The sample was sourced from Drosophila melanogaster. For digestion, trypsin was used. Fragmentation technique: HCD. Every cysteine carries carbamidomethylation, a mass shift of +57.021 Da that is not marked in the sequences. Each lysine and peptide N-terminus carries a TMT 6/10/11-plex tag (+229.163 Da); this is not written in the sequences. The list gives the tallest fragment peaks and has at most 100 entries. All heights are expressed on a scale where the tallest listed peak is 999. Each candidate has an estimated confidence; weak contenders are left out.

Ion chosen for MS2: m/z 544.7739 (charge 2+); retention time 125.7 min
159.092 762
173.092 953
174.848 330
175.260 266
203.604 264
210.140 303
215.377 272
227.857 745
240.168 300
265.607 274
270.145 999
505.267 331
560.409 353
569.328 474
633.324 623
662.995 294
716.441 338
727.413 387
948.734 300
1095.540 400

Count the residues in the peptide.
7 residues.

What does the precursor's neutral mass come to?
(m/z − 1.00728) × 2 = 1087.533 Da.

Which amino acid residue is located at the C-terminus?
G, that is, glycine.

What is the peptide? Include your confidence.
QM(+15.99)QWPPG - 98%

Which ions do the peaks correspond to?
270.145	y3
173.092	y2
159.092	immonium W
633.324	b3
569.328	b3-CH4SO
505.267	b2

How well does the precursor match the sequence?
Calculated m/z 544.7735 implies an error of +0.8 ppm.